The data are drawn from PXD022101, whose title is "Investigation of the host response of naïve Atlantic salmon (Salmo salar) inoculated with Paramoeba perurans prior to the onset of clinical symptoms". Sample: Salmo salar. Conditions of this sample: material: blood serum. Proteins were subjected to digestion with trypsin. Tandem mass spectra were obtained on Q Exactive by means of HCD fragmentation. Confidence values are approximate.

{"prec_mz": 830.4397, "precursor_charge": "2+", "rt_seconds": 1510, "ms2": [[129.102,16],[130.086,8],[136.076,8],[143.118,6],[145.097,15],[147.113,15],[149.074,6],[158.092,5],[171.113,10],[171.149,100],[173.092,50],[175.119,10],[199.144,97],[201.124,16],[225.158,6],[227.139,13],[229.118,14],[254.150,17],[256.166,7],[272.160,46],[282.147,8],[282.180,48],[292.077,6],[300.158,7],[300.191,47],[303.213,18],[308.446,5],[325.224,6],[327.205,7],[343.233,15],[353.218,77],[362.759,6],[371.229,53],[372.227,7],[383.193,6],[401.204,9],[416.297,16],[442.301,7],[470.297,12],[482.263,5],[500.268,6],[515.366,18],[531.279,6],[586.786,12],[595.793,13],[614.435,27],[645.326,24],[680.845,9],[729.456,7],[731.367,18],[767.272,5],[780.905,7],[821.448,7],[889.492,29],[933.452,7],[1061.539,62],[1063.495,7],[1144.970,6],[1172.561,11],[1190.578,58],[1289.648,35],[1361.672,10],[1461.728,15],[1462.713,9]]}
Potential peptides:
  VVTAVEGDC(cam)DVVLRK | 99%
Modified residues: carbamidomethylation on C9
Precursor mass error: -0.8 ppm
Bond coverage: 13 of 14
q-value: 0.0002
Protein: Alpha-2-HS-glycoprotein 2 (ahsg2, A0A1S3R078)
Protein's organism: Salmo salar
Precursor neutral mass: 1658.865 Da
Assignments:
147.113,y1
303.213,y2
416.297,y3
515.366,y4
614.435,y5
729.456,y6
889.492,y7
1061.539,y9
531.279,y9++
1190.578,y10
595.793,y10++
1289.648,y11
645.326,y11++
680.845,y12++
1461.728,y13
731.367,y13++
780.905,y14++
199.144,b2
300.191,b3
371.229,b4
470.297,b5
129.102,y1-H2O
130.086,y1-NH3
1172.561,y10-H2O
586.786,y10-H2O++
282.180,b3-H2O
353.218,b4-H2O
171.149,a2
343.233,a4
442.301,a5
143.118,internal-AV-CO
145.097,internal-TA-CO
171.113,internal-AV
173.092,internal-TA
201.124,internal-VT
229.118,internal-VE
254.150,internal-VTA-H2O
272.160,internal-VTA
401.204,internal-TAVE